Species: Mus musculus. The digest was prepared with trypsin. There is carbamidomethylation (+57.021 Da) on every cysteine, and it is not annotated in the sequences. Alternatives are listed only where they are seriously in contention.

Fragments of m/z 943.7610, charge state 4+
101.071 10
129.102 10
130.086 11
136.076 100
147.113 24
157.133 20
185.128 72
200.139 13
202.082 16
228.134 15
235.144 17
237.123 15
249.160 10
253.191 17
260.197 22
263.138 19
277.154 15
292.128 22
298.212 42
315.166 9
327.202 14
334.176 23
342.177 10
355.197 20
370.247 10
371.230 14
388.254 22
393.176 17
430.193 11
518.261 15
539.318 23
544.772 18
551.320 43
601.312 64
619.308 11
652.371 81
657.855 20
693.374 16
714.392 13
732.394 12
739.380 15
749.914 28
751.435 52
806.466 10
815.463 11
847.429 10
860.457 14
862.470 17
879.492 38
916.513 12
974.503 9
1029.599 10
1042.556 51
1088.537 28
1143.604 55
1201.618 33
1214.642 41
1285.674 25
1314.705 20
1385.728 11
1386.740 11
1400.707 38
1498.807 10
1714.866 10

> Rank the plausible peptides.
LAIPSGIYTLQNNLLYVALSNLDAATYQVTYQLK (high)

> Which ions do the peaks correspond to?
imm. Q at 101.071, y1-H2O at 129.102, y1-NH3 at 130.086, imm. Y at 136.076, y1 at 147.113, a2 at 157.133, b2 at 185.128, int(NL-CO) at 200.139, int(SN) at 202.082, int(NL) at 228.134, int(YV-CO) at 235.144, int(IY-CO) at 249.160, y2 at 260.197, int(YV) at 263.138, int(IY) at 277.154, int(YQ) at 292.128, b3 at 298.212, int(LSN) at 315.166, int(GIY) at 334.176, int(NNL) at 342.177, int(IPSG) at 355.197, y3-H2O at 370.247, y3-NH3 at 371.230, y3 at 388.254, int(TYQ) at 393.176, int(SNLD) at 430.193, int(PSGIY) at 518.261, b6 at 539.318, y4 at 551.320, int(PSGIYT) at 619.308, y5 at 652.371, y6 at 751.435, b8 at 815.463, y7-NH3 at 862.470, y7 at 879.492, b9 at 916.513, b10 at 1029.599, y8 at 1042.556, y9 at 1143.604, y10 at 1214.642, y11 at 1285.674, y12 at 1400.707, y15 at 1714.866

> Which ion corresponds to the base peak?
Ion imm. Y is the peak at m/z 136.076: the immonium ion of tyrosine.

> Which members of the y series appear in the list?
y1, y2, y3, y4, y5, y6, y7, y8, y9, y10, y11, y12 and y15.